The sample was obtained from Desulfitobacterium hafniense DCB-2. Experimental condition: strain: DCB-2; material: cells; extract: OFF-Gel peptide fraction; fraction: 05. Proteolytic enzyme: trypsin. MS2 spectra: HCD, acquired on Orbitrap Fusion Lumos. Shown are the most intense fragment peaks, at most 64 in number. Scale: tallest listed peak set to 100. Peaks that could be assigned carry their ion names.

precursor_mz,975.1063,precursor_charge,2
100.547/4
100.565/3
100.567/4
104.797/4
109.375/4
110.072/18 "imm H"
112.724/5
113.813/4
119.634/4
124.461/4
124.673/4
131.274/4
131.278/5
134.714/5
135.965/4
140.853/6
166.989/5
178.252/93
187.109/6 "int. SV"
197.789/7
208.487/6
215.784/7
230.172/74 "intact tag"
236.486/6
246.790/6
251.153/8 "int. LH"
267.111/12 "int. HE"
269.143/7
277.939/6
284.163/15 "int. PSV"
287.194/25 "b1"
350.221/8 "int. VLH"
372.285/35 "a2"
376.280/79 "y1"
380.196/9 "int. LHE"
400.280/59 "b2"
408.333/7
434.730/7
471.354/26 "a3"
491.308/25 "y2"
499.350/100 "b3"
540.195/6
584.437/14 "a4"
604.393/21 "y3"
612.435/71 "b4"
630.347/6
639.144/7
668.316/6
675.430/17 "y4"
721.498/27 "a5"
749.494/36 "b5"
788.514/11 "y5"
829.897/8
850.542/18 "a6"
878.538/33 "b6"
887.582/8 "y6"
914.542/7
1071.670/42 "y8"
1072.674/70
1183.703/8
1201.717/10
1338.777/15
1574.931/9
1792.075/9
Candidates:
1. [TMT6plex]-GIVLHEPSVLAIDK[TMT6plex] (confidence 99%)
Mods: a TMT 6/10/11-plex tag on the N-terminus and a TMT 6/10/11-plex tag on K14 | Molecular formula: C84[13C]8H155N19[15N]2O24 | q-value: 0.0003 | From protein: Cell shape-determining protein MreB (mreB, B8FZ06) | Order not shown by the fragments: P7-S8